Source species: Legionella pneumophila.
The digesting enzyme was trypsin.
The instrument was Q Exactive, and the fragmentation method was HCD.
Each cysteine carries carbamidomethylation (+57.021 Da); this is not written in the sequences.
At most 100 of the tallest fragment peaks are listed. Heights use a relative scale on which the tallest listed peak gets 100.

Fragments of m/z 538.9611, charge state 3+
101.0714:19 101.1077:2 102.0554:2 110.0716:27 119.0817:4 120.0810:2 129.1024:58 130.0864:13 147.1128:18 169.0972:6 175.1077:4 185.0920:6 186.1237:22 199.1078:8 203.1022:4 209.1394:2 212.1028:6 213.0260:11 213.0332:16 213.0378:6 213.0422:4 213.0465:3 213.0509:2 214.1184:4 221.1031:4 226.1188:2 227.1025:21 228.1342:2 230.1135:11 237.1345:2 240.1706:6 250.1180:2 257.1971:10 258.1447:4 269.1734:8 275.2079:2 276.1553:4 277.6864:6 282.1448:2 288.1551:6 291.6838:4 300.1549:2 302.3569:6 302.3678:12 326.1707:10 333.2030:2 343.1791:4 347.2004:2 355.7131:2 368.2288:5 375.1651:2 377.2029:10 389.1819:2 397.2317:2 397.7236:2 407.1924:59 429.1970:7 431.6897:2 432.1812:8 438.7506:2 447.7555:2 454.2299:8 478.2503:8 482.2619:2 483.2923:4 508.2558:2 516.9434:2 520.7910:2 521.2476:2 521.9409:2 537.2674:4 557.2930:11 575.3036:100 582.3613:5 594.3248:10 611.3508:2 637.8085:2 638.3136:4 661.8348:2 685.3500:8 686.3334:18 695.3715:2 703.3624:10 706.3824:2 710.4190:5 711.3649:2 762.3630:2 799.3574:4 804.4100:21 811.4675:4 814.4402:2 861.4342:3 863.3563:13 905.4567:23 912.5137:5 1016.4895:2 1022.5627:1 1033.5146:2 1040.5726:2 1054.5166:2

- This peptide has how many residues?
  14 residues.

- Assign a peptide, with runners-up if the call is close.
  1) KKPEVQTTQPTTEK [confident]

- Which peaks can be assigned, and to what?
  y5 575.3036, b2++ 129.1024, y8 905.4567, y7 804.4100, int. PE 227.1025, immonium Q 101.0714, y1 147.1128, y6-NH3 686.3334, y1-NH3 130.0864, int. QT 230.1135, y5-H2O 557.2930, y3 377.2029, int. PEV 326.1707, y6 703.3624, b2 257.1971, int. PT 199.1078, y6-H2O 685.3500, int. PEVQ 454.2299, y4 478.2503, int. PTTE 429.1970, y5++ 288.1551, b2-NH3 240.1706, int. TT-H2O 185.0920, int. QT-H2O 212.1028, b6 710.4190, b8 912.5137, b5 582.3613, b4 483.2923, y6-H2O++ 343.1791, b7 811.4675, y2-H2O 258.1447, b5++ 291.6838, int. TT-CO 175.1077, y2 276.1553, int. TT 203.1022, b7-H2O++ 397.2317, int. VQ 228.1342, b6-NH3++ 347.2004, b8-H2O++ 447.7555, int. PTT-H2O 282.1448, immonium E 102.0554, y9-NH3 1016.4895, int. QP 226.1188, y9-H2O++ 508.2558, y9 1033.5146, b6++ 355.7131, b9++ 520.7910, b7-NH3++ 397.7236, a1 101.1077, b9 1040.5726, int. PTT 300.1549, b9-H2O 1022.5627

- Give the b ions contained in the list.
  b2, b4, b5, b6, b7, b8 and b9.

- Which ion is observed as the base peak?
  For m/z 575.3036, the assignment is y5: the last 5 residues (PTTEK), charge 1+.

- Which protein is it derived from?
  Dot/Icm T4SS effector SdeD/laiF (sdeD, A0AAN5PZT1), residues 383 to 396 (not unique: other genes encoding it, 1).

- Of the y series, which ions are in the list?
  y1, y2, y3, y4, y5, y6, y7, y8 and y9.